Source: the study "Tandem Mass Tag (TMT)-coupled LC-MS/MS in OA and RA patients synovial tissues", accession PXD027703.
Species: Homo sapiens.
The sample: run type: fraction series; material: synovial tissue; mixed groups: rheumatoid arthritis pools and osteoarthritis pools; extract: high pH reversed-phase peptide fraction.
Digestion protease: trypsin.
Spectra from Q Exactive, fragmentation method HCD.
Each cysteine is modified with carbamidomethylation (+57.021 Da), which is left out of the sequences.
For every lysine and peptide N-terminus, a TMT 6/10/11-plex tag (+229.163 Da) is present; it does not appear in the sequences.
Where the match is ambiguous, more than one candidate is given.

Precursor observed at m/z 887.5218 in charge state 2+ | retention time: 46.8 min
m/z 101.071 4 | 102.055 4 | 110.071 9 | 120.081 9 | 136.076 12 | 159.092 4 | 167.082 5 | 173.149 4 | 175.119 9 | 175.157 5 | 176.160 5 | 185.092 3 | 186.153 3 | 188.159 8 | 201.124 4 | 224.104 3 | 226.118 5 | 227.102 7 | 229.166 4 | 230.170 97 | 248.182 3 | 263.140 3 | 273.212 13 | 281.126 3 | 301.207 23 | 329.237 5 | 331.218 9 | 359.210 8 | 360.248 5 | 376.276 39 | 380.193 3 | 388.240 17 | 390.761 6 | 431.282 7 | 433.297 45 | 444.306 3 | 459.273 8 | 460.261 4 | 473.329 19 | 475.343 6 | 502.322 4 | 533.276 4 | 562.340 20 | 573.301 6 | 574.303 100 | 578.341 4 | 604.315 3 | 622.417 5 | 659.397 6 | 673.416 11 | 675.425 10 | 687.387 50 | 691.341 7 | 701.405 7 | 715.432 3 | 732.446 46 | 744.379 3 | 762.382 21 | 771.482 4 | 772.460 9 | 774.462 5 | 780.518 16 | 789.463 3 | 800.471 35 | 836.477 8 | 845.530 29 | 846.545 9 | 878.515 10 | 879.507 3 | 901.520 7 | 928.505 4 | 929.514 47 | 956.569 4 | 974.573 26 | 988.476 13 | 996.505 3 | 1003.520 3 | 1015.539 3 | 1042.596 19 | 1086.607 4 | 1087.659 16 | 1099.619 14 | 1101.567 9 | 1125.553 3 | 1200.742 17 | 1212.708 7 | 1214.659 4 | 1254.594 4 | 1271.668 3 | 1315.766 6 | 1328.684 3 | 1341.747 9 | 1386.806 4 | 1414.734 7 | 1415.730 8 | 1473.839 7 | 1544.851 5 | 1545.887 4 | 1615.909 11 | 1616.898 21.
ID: ASADLIEIGLEGK (confidence 99%)
Theoretical neutral mass: 1773.0290 Da | Cleavages seen: 12 of 12 | Taxon: Homo sapiens | Specificity: one end was not made by the enzyme | Order not shown by the fragments: none
Fragment ions: 574.303 b4, 230.170 whole tag, 687.387 b5, 929.514 b7, 732.446 y5, 433.297 y2, 376.276 y1, 800.471 b6, 845.530 y6, 974.573 y7, 301.207 b1, 562.340 y3, 1042.596 b8, 1200.742 y9, 388.240 b2, 1087.659 y8, 1099.619 b9, 273.212 a1, 878.515 precursor-H2O++, 675.425 y4, 1341.747 b11, 459.273 b3, 431.282 a3, 901.520 a7, 1473.839 y12, 1212.708 b10, 659.397 a5, 1315.766 y10, 360.248 a2, 956.569 y7-H2O, 102.055 immonium E, 1386.806 y11